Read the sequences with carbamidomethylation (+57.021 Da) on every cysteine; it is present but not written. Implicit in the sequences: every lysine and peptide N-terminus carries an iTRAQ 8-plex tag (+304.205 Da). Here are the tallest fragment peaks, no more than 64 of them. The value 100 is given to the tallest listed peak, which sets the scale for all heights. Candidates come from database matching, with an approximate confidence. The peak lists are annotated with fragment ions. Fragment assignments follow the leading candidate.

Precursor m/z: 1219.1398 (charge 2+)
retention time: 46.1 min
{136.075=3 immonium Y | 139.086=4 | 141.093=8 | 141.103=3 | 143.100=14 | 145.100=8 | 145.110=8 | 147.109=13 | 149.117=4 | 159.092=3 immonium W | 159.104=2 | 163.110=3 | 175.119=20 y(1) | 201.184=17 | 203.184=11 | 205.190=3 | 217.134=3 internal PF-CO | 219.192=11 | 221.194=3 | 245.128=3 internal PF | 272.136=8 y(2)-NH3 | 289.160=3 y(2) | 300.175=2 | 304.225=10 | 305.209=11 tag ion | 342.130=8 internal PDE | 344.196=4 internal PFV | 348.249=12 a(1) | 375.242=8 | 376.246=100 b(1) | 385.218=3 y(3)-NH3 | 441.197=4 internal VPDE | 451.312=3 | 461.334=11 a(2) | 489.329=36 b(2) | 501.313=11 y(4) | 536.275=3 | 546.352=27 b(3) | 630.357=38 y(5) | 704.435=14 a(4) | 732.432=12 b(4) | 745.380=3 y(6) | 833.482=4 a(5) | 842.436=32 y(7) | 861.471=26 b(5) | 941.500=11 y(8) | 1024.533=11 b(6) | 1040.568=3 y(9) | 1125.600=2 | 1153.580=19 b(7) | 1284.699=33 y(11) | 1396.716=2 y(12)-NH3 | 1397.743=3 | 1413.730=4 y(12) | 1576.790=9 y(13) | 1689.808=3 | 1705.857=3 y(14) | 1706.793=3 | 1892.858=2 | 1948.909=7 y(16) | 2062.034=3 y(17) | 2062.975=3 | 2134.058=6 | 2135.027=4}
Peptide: ALGWEYEPFVVPDEVLNR
How sure: secure
Precursor error: +0.8 ppm; Bonds covered: 15 of 17; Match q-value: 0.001; From protein: Transketolase (MAE_14970, B0JUD1); Residues: 283-300

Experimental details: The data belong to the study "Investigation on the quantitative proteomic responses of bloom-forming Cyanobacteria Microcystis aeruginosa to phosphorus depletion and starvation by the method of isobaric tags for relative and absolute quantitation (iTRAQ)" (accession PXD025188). Material from Microcystis aeruginosa was analysed. Sample conditions: strain: FACHB-905; material: cells; medium: BG-11 with varied phosphorus; time: 7 days; mixed conditions: phosphorus 5.4 mg/L (2 replicates), 0.054 mg/L (3 replicates), 0 mg/L (3 replicates); fraction: SCX fraction 10. Protein cleavage by trypsin. Fragmentation by HCD; spectra measured on Q Exactive HF.